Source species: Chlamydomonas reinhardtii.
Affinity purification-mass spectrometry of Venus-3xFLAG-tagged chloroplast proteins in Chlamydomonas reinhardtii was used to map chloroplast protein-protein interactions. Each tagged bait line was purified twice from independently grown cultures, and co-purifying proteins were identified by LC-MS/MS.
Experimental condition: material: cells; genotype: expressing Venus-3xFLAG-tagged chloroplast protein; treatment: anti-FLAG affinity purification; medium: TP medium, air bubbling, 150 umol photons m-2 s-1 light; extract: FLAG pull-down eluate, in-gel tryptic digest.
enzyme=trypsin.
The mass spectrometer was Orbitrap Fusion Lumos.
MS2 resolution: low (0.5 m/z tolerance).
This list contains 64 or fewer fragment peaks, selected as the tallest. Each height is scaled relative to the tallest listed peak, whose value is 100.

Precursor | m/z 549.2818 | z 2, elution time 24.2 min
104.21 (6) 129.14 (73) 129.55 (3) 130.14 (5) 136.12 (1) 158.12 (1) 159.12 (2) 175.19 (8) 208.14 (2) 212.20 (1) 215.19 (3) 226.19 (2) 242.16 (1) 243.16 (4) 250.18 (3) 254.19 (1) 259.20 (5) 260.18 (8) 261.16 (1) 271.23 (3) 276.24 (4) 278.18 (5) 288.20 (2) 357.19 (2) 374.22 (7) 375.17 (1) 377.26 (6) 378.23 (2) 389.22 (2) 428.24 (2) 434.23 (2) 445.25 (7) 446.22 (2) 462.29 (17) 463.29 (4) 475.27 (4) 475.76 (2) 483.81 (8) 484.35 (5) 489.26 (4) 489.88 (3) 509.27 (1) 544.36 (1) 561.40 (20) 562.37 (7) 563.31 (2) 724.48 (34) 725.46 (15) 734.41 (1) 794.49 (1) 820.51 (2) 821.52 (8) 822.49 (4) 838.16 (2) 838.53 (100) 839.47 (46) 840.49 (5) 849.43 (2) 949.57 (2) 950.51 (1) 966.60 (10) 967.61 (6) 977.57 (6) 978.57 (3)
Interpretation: MKNYVWTR
Conf.: confident
Precursor error: +0.2 ppm
Fragment ions:
| m/z | ion |
|---|---|
| 136.12 | imm. Y |
| 159.12 | imm. W |
| 175.19 | y1 |
| 243.16 | b2-17 |
| 259.20 | y2-17 |
| 260.18 | b2 |
| 276.24 | y2 |
| 357.19 | b3-17 |
| 374.22 | b3 |
| 375.17 | b3 13C |
| 445.25 | y3-17 |
| 446.22 | y3-17 13C |
| 462.29 | y3 |
| 463.29 | y3 13C |
| 483.81 | y7(2+) |
| 561.40 | y4 |
| 562.37 | y4 13C |
| 724.48 | y5 |
| 725.46 | y5 13C |
| 821.52 | y6-17 |
| 822.49 | b6 |
| 838.53 | y6 |
| 839.47 | y6 13C |
| 949.57 | y7-17 |
| 950.51 | y7-17 13C |
| 966.60 | y7 |
| 967.61 | y7 13C |